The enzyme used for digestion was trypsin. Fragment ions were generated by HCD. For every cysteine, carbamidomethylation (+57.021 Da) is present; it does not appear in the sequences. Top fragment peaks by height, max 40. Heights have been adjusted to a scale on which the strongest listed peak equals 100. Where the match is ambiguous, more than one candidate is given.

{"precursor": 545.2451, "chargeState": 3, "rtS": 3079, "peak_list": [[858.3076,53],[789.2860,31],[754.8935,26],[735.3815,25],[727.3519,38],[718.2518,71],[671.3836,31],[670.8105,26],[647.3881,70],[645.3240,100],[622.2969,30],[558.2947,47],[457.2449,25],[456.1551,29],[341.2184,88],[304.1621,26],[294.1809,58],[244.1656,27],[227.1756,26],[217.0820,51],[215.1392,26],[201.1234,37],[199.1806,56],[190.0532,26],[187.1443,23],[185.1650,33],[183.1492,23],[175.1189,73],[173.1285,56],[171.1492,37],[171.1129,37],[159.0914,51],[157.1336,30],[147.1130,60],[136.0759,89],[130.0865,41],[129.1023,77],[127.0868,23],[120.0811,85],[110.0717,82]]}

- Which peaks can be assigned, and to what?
  y_1 +K (147.11); y_2 +F (294.18); y_3 +Y (457.24); y_4 +T (558.29); y_5 +S (645.32); b_1 +(+42.01)-M(+15.99) (190.05); b_3 +EH (456.16); b_5 +FD (718.25); b_6 +A (789.29); y_1-H2O (129.10); y_1-NH3 (130.09); b_7-H2O (858.31); SL-CO internal (173.13); SL internal (201.12); immonium H (110.07); immonium F (120.08); immonium Y (136.08)

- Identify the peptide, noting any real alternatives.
  (+42.01)-M(+15.99)EHFDASLSTYFK
Probability correct: 99%